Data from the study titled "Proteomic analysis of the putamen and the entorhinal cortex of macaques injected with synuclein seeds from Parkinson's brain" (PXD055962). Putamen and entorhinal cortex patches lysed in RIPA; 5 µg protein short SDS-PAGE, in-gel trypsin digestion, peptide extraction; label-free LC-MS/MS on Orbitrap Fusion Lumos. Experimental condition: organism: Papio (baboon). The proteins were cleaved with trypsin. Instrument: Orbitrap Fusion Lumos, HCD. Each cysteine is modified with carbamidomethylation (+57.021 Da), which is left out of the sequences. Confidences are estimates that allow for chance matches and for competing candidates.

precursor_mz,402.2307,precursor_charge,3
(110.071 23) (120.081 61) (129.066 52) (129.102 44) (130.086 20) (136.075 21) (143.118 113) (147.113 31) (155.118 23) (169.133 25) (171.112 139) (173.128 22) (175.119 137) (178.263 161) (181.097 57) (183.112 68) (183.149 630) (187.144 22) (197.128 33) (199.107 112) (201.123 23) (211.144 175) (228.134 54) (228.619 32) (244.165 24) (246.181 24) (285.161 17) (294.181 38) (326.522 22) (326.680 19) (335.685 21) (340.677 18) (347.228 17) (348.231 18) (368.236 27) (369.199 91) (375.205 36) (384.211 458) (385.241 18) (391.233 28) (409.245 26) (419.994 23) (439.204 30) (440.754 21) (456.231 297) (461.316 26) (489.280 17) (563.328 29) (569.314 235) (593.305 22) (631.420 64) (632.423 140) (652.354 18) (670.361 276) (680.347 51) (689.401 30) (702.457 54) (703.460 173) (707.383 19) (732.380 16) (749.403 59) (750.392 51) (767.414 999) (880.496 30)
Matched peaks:
- immonium H, 110.071
- b2, 129.066
- internal AV-CO, 143.118
- internal VP-CO, 169.133
- internal AV, 171.112
- internal IS-CO, 173.128
- y1, 175.119
- internal PT-H2O, 181.097
- internal IS-H2O, 183.112
- internal PL-CO, 183.149
- internal VP, 197.128
- internal PT, 199.107
- internal IS, 201.123
- internal PL, 211.144
- b3, 228.134
- y4++, 228.619
- y5++, 285.161
- y9+++, 326.522
- y6-H2O++, 326.680
- y6++, 335.685
- y3, 369.199
- y7-H2O++, 375.205
- y7++, 384.211
- internal PLPT, 409.245
- y4-NH3, 439.204
- y8++, 440.754
- y4, 456.231
- y9++, 489.280
- y5, 569.314
- internal PTISGH, 593.305
- y6-H2O, 652.354
- y6, 670.361
- y7-H2O, 749.403
- y7-NH3, 750.392
- y7, 767.414
- y8, 880.496
Plausible peptides: {"GAVPLPTISGHR": "99%"}
Precursor error: -1.8 ppm | Explained intensity: 78% | Backbone bonds with an ion: 9 of 11 | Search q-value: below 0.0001 | Source protein: Microtubule associated protein 1A (MAP1A, A0A096NSP2) | Measured neutral mass: 1203.670 Da